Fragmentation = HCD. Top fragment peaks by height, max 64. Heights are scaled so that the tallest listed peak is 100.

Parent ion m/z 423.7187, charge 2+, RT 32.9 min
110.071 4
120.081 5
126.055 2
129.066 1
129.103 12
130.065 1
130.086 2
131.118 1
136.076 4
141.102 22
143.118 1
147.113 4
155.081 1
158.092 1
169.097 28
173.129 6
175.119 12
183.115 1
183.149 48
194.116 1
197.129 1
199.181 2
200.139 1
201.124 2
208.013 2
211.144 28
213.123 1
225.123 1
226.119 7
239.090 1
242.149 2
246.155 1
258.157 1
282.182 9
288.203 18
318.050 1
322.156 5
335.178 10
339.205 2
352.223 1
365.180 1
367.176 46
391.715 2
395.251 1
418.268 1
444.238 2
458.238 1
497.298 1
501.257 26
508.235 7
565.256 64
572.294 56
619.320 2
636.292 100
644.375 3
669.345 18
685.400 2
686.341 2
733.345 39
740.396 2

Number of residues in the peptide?
7 residues long.

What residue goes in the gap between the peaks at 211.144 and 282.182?
Measured gap 71.038 versus residue mass 71.037: a match to alanine (A).

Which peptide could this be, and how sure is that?
LPAGWM[+15.9949]R - 99%

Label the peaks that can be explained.
y5 at 636.29, y4 at 565.26, y5-64 at 572.29, a2 at 183.15, y6(2+) at 367.18, y6 at 733.35, b2 at 211.14, internal PA at 169.10, y4-64 at 501.26, internal PA-28 at 141.10, y6-64 at 669.35, y1 at 175.12, y6-64(2+) at 335.18, b3 at 282.18, y3 at 508.24, internal PAG at 226.12, y2 at 322.16, y3-64 at 444.24, b4 at 339.21, y1-17 at 158.09, y2-64 at 258.16, internal AG at 129.07

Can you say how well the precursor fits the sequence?
Referenced to the computed m/z of 423.7182, the error is +1.2 ppm.

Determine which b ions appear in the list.
b2, b3 and b4.

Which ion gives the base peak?
Ion y5 is the peak at m/z 636.292: the last 5 residues (AGWMR), charge 1+.